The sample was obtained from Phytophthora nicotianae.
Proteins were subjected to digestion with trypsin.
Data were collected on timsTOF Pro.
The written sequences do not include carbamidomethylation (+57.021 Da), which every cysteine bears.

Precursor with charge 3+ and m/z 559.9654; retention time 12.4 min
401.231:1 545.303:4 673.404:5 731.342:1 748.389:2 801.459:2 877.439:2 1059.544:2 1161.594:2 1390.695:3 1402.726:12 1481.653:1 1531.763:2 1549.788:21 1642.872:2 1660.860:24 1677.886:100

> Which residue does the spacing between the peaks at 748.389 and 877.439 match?
Observed difference: 129.050. Matching residue: glutamate (E). Residue mass: 129.043.

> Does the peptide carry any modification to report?
Nope.

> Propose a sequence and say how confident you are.
KFELTEEQKQEIR, very high, 99%

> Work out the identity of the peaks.
1677.886,prec
1549.788,y(12)
1402.726,y(11)
673.404,y(5)
545.303,y(4)
1390.695,b(11)
1531.763,y(12)-18
1059.544,y(8)
748.389,b(6)
801.459,y(6)
877.439,b(7)
401.231,y(6)^2

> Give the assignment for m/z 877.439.
m/z 877.439 corresponds to b(7), i.e. the first 7 residues (KFELTEE), charge 1+.